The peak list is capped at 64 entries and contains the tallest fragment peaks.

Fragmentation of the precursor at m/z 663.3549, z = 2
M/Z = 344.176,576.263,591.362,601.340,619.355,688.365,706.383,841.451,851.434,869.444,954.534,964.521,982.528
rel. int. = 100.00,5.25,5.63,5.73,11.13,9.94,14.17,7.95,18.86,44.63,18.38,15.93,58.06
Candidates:
- KFETLSYLPDL (confidence 90%)
Mods: none
Chemical formula: C63H96N12O19
Error: +2.8 ppm
Intensity explained: 97%
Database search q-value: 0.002
Cleavage: one end was not made by the enzyme
Residues whose order the peaks leave open: K1-L5, P9-L11
Ion assignments:
- y3, 344.18
- b5-H2O, 601.34
- b5, 619.36
- b6-H2O, 688.37
- b6, 706.38
- a7, 841.45
- b7-H2O, 851.43
- b7, 869.44
- a8, 954.53
- b8-H2O, 964.52
- b8, 982.53

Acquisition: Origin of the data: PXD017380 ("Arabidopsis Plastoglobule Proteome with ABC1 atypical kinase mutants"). Biological source: Arabidopsis thaliana. Sample conditions: strain: Col-0; time: 2.5 weeks growth; medium: soil, 16 hour photoperiod. Proteolysis was carried out with trypsin. The peptides were measured on Q Exactive.